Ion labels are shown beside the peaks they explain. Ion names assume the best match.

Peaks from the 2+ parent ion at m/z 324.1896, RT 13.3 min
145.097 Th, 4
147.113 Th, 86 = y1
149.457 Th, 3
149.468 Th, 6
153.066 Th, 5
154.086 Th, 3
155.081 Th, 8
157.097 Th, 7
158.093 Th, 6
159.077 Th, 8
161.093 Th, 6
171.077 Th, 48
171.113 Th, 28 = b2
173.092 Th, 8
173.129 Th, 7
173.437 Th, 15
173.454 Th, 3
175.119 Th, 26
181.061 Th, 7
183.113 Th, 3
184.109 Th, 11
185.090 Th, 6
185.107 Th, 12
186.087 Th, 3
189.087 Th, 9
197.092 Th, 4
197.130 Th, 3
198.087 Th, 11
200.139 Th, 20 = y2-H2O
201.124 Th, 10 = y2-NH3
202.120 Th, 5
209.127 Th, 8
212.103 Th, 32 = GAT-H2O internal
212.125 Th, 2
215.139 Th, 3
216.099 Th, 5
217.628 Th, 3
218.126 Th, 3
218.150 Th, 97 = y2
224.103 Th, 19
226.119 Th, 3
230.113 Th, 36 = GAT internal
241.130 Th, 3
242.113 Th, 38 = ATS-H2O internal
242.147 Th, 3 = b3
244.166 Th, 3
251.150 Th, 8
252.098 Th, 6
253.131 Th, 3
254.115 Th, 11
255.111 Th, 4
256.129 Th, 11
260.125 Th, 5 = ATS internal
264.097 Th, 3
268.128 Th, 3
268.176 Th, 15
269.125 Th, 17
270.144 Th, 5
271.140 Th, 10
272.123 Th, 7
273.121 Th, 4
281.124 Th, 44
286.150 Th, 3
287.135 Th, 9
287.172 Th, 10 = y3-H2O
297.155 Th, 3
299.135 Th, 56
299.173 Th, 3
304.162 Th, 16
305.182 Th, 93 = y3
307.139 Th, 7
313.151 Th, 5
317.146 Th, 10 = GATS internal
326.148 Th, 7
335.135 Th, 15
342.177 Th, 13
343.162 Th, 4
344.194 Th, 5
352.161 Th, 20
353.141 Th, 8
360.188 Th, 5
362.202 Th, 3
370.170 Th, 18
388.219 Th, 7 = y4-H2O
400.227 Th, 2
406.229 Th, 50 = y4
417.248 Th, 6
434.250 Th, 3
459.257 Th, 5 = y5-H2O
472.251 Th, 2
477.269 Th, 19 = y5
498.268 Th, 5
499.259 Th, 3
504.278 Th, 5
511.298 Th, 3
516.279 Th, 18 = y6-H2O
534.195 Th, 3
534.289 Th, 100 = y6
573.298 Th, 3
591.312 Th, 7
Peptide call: IGATSAK
Confidence: 0.99
Modified residues: none
Molecular formula: C27H50N8O10
Calculated monoisotopic mass: 646.3650 Da
Share of listed intensity explained: 49%
Bond coverage: 6 of 6
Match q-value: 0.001
Measured neutral mass: 646.365 Da

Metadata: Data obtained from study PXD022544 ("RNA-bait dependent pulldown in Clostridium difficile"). This sample is of Clostridioides difficile 630 origin. The proteins were cleaved with trypsin. Fragmentation by HCD; spectra measured on Orbitrap Fusion.